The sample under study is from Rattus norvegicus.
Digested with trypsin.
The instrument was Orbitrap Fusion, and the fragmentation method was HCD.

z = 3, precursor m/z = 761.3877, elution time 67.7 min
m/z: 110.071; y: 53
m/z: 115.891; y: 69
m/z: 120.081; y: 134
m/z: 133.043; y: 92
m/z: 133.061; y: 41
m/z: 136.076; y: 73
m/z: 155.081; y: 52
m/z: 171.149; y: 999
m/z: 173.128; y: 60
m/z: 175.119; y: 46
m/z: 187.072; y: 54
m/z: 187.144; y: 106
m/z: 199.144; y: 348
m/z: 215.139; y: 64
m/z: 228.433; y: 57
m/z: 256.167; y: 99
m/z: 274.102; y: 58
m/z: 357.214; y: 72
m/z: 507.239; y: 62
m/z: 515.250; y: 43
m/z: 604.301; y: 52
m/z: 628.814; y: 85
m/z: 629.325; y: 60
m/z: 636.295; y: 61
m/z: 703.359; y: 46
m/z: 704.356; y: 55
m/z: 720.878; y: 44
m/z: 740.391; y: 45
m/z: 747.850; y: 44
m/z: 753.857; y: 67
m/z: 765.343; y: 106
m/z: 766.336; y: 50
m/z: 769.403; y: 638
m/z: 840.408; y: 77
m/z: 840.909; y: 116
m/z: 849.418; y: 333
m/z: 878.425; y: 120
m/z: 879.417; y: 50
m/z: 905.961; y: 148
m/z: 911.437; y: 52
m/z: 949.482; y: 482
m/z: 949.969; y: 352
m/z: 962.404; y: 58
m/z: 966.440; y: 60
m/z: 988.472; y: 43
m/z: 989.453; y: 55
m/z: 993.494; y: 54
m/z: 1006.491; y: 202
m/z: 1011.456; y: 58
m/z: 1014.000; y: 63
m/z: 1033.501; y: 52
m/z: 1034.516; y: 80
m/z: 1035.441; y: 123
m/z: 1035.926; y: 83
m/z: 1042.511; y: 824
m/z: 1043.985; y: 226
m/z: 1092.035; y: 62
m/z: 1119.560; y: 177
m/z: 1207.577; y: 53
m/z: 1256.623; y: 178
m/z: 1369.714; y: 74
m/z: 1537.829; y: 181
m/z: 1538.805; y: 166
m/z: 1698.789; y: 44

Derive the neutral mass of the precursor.
First m/z − 1.00728, then × 3: 2281.141 Da.

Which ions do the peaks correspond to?
175.12 = y1 +R | 636.30 = y6 | 765.34 = y7 +E | 878.43 = y8 +L | 1006.49 = y9 +Q | 1119.56 = y10 +L | 1256.62 = y11 +H | 628.81 = y11^2 | 1369.71 = y12 +L | 720.88 = y13^2 +A | 769.40 = y14^2 +P | 849.42 = y15^2 +C(cam) | 905.96 = y16^2 +L | 949.48 = y17^2 +S | 1014.00 = y18^2 +E | 1042.51 = y19^2 +G | 1092.04 = y20^2 +V | 199.14 = b2 +VV | 256.17 = b3 +G | 988.47 = y9-H2O | 989.45 = y9-NH3 | 840.41 = y15-H2O^2 | 840.91 = y15-NH3^2 | 1033.50 = y19-H2O^2 | 171.15 = a2 | 187.07 = GE internal | 274.10 = GES internal | 110.07 = Imm-H | 133.04 = Imm-C(cam)

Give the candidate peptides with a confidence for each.
VVGESLC(cam)PALHLQLEESTGSR 99%

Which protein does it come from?
Serine palmitoyltransferase 1 (Sptlc1, D4A2H2), residues 385 to 405.

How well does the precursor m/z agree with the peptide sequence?
Referenced to the computed m/z of 761.3864, the error is +1.8 ppm.

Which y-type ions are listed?
y1, y6, y7, y8, y9, y10, y11, y12, y13, y14, y15, y16, y17, y18, y19 and y20.

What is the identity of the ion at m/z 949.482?
Peak at m/z 949.482, assigned y17^2: the last 17 residues (SLCPALHLQLEESTGSR), charge 2+.